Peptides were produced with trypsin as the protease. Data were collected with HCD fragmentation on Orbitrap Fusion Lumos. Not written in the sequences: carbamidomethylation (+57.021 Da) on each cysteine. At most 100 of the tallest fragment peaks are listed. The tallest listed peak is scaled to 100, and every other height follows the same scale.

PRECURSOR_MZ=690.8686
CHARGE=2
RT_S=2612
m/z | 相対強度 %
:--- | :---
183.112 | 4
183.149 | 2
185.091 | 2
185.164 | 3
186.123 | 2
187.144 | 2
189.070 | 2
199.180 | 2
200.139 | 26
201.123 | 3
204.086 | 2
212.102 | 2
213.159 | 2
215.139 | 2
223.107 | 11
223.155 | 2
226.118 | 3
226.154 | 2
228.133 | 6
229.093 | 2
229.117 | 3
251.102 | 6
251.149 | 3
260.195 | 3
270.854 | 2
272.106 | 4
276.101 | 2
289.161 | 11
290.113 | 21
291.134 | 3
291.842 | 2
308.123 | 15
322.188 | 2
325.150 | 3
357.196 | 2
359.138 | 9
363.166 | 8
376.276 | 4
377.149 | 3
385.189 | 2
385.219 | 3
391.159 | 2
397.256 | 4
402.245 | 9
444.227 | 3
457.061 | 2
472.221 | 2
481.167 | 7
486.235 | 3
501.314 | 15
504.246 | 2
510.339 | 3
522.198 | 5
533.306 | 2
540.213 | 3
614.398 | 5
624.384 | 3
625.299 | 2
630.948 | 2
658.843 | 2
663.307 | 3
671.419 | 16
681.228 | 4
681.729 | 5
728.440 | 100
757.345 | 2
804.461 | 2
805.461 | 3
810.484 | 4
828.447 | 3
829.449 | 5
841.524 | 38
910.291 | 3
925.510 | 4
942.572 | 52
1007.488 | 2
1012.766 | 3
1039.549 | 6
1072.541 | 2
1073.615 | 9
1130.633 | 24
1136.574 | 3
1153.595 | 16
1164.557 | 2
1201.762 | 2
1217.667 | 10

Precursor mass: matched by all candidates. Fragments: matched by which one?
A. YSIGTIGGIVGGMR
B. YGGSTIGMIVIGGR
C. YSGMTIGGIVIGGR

C: YSGMTIGGIVIGGR. The matched b and y ions number 3 for A, 5 for B and 14 for C.

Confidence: 0.99
Identified fragments: [(289.161, "y3+"), (402.245, "y4+"), (501.314, "y5+"), (614.398, "y6+"), (671.419, "y7+"), (728.440, "y8+"), (841.524, "y9+"), (942.572, "y10+"), (1073.615, "y11+"), (1130.633, "y12+"), (1217.667, "y13+"), (251.102, "b2+"), (308.123, "b3+"), (540.213, "b5+"), (385.219, "y4-NH3+"), (290.113, "b3-H2O+"), (522.198, "b5-H2O+"), (223.107, "a2+"), (185.164, "int IV-CO"), (187.144, "int TI-CO"), (189.070, "int GM"), (213.159, "int IV"), (215.139, "int TI"), (228.133, "int IGG"), (276.101, "int SGM"), (377.149, "int SGMT")]